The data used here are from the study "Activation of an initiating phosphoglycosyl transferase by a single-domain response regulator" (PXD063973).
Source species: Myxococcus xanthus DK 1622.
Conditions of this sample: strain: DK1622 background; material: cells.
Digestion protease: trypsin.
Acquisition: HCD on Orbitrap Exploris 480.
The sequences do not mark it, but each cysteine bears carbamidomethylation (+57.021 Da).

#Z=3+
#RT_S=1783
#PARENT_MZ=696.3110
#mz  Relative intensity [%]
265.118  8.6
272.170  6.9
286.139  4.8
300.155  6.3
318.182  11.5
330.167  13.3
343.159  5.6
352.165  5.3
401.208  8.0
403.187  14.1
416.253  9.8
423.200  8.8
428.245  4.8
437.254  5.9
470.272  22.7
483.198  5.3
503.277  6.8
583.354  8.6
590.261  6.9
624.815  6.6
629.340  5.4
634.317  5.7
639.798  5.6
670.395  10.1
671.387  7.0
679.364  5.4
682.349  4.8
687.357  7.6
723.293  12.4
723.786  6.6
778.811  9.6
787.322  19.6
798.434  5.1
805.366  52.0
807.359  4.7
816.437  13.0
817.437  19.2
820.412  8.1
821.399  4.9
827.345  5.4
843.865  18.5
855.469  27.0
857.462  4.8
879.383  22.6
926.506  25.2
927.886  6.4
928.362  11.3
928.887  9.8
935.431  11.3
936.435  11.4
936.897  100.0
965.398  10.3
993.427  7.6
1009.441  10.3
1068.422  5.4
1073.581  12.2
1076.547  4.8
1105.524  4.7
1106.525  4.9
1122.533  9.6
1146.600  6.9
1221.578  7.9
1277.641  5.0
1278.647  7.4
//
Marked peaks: 300.155 int LDA | 330.167 b3 | 403.187 y6++ | 483.198 y7++ | 723.293 y11++ | 778.811 y12-NH3++ | 787.322 y12++ | 805.366 y6 | 843.865 y13++ | 879.383 y14++ | 927.886 y15-H2O++ | 936.897 y15++ | 965.398 y7 | 1009.441 b9 | 1122.533 b10
Rank 1: TLDALQTDELCPCNWTK with a sodium ion in place of a proton (+21.982 Da); the site is not settled, strong, 90%
Protein match: Alkyl hydroperoxide reductase C (ahpC, Q1DC07)
Precursor neutral mass: 2085.911 Da